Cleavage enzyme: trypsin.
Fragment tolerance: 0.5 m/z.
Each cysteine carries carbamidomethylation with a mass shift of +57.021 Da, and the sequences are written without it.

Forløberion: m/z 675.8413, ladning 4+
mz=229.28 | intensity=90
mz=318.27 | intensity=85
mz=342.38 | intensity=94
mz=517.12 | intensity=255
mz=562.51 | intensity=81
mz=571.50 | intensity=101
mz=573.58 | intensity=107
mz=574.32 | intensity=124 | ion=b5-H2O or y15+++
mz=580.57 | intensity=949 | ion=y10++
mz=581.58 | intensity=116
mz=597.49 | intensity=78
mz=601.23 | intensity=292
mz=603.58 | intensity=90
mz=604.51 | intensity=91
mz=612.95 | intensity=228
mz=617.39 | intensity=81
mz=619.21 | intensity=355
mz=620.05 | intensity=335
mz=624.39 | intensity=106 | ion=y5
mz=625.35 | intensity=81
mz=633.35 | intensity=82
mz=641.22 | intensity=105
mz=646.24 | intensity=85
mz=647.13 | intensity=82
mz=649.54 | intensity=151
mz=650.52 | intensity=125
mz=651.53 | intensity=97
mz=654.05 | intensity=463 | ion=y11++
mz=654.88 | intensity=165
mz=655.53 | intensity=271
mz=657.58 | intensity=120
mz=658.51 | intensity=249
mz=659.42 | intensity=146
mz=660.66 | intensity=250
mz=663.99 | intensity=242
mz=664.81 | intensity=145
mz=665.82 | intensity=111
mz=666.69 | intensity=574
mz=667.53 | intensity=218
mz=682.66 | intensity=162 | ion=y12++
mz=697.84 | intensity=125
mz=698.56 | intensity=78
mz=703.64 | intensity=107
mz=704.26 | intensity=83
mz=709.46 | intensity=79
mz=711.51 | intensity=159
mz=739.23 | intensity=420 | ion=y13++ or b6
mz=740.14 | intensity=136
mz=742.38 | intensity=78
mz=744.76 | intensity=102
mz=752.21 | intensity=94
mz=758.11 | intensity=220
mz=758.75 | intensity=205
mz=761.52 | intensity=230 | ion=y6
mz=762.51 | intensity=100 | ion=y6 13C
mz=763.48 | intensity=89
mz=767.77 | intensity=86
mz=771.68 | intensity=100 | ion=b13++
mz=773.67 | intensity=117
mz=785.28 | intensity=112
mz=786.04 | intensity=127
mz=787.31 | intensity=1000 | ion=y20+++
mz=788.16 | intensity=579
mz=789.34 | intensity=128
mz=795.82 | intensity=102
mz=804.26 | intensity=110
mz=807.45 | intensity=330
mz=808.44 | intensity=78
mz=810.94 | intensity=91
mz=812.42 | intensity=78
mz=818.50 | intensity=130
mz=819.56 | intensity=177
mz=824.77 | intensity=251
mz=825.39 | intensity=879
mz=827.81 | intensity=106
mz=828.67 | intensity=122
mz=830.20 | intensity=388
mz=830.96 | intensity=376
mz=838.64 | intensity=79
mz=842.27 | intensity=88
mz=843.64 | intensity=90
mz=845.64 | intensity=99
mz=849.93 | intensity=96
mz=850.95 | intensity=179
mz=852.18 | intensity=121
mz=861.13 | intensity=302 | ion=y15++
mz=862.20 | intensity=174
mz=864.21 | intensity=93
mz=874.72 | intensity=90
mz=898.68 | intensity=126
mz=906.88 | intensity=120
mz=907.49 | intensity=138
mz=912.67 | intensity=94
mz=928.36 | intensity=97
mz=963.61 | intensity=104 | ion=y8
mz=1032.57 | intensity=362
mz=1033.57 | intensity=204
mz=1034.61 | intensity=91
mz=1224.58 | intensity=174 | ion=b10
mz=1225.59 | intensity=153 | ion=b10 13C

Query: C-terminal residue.
Arginine, i.e. R.

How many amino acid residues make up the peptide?
23 residues.

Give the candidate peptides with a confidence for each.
{"DLLSYM[+15.9949]LQDELGFPVTTHALQHR": "firm"}

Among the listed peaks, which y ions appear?
y5, y6, y8, y10, y11, y12, y15 and y20.

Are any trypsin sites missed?
None.

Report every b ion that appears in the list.
b10 and b13.

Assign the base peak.
m/z 787.31 is assigned as y20+++, that is, the last 20 residues (SYMLQDELGFPVTTHALQHR), charge 3+.